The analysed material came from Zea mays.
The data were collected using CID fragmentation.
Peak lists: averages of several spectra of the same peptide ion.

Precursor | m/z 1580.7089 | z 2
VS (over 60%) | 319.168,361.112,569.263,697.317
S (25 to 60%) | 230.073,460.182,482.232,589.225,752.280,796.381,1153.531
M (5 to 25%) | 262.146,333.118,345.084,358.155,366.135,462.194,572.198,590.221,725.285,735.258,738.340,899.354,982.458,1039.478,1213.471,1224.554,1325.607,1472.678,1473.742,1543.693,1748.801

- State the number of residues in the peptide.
  28 residues in total.

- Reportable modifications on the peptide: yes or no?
  None.

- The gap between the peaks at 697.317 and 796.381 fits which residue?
  The gap amounts to 99.064; the matching residue is valine (V) at residue mass 99.068.

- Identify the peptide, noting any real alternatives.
  NDMVEYFGEQLSGFAFTANGWVQSYGSR
Assignment confidence: secure

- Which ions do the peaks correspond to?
  y3 319.168, y6 697.317, b3 361.112, y5 569.263, b4 460.182, b6 752.280, b5 589.225, y10 1153.531, y7 796.381, b2 230.073, y4 482.232, y9 1039.478, y12 1325.607, b7 899.354, y11 1224.554, b5 iso1 590.221, y2 262.146, y13 1472.678, int(FGEQ) 462.194, y8 982.458, b6-17 735.258, b5-17 572.198, a3 333.118, y14 1543.693, b10 1213.471

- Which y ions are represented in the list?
  y2, y3, y4, y5, y6, y7, y8, y9, y10, y11, y12, y13 and y14.